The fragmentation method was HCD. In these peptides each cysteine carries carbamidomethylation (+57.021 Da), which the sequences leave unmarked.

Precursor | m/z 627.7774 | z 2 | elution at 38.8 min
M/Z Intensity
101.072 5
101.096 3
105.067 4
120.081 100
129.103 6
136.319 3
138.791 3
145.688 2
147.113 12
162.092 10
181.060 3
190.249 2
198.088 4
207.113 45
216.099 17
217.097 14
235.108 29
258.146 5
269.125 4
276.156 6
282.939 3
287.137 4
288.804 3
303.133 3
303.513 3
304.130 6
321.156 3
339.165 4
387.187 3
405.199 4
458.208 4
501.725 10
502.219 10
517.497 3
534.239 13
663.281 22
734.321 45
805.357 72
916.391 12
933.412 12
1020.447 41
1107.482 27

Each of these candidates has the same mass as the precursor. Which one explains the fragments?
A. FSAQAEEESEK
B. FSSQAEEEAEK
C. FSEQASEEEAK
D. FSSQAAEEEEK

D fits best. Per candidate, the matched b and y ions number 5 for A, 8 for B, 4 for C and 11 for D.

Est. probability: 99%
Labelled peaks: 101.072 (imm Q), 120.081 (imm F), 129.103 (y1-18), 147.113 (y1), 198.088 (int SQ-18), 207.113 (a2), 216.099 (int SQ), 217.097 (b2-18), 235.108 (b2), 258.146 (y2-18), 269.125 (int SQA-18), 276.156 (y2), 287.137 (int SQA), 304.130 (b3-18), 387.187 (y3-18), 405.199 (y3), 458.208 (y8-18(2+)), 501.725 (y9-18(2+)), 502.219 (y9-17(2+)), 534.239 (y4), 663.281 (y5), 734.321 (y6), 805.357 (y7), 916.391 (y8-17), 933.412 (y8), 1020.447 (y9), 1107.482 (y10)